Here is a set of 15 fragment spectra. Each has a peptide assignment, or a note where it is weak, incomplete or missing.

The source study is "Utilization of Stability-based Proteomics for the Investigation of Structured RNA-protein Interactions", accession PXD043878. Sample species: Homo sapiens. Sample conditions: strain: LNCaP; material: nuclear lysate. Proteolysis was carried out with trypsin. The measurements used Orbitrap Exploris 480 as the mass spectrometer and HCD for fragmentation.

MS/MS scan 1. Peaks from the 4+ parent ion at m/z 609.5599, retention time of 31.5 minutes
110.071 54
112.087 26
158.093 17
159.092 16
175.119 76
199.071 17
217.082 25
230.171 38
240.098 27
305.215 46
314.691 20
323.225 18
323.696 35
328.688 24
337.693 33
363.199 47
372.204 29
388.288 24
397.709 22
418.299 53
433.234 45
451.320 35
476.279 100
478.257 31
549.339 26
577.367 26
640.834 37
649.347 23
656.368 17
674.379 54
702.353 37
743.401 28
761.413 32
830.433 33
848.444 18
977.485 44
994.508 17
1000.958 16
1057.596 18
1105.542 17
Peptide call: not identified

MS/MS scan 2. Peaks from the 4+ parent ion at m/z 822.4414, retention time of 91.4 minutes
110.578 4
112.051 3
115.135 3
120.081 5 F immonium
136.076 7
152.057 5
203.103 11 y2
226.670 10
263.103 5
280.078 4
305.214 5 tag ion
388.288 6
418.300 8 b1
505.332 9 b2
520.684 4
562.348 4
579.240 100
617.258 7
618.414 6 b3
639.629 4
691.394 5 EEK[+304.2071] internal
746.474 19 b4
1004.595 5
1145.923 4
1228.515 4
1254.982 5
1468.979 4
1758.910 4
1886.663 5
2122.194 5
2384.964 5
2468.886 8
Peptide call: [+304.2071]-LSIQPLTQEEFDFVLSLEEK[+304.2071]EPS
ID confidence: 60%
Close rivals: anything else - 40%

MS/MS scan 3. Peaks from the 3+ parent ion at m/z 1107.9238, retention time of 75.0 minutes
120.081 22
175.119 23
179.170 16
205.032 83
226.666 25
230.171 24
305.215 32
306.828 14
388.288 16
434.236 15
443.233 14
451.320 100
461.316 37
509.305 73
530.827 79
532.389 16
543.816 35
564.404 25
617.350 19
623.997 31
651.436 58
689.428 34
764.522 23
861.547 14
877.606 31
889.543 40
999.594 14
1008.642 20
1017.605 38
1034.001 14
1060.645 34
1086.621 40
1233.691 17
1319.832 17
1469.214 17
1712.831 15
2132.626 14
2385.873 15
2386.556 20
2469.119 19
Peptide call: unidentified

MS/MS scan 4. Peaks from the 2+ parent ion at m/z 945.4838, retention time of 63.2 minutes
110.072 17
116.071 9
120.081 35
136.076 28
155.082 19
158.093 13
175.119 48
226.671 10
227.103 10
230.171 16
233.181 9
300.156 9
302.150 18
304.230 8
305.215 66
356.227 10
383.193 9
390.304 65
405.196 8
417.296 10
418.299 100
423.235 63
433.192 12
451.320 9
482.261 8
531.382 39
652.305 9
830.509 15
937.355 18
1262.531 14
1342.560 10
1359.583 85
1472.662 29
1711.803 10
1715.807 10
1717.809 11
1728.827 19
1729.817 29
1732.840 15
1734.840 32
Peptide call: unassigned

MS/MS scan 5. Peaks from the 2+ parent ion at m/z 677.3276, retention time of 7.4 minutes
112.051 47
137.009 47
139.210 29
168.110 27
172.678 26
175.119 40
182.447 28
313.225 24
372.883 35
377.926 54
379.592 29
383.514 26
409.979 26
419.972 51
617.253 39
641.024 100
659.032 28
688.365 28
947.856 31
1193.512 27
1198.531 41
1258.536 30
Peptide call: not identified

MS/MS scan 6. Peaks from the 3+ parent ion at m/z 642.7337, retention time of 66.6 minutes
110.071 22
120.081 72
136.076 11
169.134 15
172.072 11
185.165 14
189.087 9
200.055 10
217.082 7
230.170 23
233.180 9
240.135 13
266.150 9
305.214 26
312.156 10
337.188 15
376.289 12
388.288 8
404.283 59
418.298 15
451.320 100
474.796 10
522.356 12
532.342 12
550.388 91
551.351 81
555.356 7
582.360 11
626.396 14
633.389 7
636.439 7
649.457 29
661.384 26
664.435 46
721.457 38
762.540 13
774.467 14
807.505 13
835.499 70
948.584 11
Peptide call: no reliable match

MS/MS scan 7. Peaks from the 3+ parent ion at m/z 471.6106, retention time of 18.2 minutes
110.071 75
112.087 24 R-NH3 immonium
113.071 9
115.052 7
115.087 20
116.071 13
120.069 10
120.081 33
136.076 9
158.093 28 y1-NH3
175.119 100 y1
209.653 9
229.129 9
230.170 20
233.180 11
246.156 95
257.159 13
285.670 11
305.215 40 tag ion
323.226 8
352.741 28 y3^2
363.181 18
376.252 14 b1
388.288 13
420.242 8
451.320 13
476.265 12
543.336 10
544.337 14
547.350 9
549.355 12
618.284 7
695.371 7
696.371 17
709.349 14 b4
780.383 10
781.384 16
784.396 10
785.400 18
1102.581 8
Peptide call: [+304.2071]-ASMDPK[+304.2071]R
ID confidence: 25%
Close rivals: anything else - 75%

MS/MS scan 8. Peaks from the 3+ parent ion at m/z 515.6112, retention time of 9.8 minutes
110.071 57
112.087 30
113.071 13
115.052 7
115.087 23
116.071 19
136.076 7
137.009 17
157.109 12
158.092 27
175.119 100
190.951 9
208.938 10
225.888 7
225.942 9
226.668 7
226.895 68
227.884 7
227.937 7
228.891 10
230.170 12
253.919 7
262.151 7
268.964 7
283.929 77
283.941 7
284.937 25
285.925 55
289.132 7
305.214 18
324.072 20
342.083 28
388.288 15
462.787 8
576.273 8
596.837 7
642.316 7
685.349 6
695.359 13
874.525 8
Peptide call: no peptide assigned

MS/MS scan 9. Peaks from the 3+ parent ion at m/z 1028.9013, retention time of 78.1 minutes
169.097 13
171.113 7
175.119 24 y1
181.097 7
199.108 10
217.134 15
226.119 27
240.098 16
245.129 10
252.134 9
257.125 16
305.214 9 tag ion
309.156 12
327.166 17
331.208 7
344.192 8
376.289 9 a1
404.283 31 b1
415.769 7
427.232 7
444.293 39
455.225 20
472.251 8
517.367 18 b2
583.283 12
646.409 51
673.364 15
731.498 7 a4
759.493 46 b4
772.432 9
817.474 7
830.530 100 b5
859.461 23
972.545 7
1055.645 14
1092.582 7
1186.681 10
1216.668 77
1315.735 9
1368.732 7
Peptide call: [+304.2071]-VLLEAGEGLVTITPTTGSDGRPDARVR
ID confidence: 60%
Close rivals: anything else - 40%

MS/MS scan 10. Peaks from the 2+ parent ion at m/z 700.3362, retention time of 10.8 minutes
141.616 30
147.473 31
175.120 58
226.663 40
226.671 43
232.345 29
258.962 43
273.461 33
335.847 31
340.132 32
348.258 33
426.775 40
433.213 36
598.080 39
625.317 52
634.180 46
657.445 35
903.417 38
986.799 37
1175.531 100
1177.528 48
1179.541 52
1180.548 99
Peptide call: unknown

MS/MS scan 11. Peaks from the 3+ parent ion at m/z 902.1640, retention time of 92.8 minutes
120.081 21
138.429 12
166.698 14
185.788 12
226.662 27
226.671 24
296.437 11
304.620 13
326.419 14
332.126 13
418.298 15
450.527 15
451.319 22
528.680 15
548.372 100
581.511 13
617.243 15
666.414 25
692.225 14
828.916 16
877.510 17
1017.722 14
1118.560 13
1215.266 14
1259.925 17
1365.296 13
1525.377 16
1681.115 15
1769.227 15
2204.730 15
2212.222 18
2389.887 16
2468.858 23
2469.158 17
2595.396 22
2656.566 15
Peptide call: not identified

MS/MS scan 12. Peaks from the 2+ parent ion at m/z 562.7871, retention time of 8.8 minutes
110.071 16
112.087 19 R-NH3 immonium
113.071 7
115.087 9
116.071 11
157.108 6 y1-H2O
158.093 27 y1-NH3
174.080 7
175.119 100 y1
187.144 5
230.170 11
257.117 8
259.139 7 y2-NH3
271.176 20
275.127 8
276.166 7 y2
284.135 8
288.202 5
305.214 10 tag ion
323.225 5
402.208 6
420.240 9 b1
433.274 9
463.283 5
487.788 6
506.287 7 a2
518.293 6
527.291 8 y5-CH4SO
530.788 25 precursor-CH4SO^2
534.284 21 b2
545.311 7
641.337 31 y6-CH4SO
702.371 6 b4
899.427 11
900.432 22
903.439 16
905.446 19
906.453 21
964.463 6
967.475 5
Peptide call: [+304.2071]-DNPAM[+15.9949]TR
ID confidence: 80%
Close rivals: anything else - 20%

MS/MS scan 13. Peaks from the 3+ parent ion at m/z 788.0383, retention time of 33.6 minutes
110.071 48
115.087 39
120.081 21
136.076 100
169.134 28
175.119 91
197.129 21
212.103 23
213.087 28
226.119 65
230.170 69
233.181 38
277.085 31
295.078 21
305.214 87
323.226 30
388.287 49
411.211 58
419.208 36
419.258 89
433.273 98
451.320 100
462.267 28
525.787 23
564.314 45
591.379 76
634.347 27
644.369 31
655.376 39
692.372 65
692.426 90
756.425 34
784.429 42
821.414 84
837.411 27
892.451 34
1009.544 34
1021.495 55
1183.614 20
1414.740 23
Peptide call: no peptide assigned

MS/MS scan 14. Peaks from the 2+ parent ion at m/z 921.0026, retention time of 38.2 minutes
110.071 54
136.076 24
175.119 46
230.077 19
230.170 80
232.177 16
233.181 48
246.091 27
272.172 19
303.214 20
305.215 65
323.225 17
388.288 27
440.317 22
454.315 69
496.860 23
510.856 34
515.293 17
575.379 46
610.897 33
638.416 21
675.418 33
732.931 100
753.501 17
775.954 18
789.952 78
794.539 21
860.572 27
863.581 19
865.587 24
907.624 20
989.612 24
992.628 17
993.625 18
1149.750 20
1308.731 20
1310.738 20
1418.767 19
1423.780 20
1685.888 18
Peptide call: not identified

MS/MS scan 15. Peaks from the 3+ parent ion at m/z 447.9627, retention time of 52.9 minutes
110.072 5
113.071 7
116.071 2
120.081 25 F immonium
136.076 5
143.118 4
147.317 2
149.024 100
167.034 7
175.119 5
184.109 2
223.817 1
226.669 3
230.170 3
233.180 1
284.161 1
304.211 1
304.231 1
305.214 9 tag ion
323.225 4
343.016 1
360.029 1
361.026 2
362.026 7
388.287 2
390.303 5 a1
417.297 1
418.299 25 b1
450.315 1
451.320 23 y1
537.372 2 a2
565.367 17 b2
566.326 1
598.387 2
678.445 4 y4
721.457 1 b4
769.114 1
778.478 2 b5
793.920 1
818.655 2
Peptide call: [+304.2071]-IFVGGIK[+304.2071]
ID confidence: 30%
Close rivals: [+304.2071]-LFVGGIK[+304.2071] - 30%; [+304.2071]-LFVGGLK[+304.2071] - 30%
I/L variants: identical fragment masses.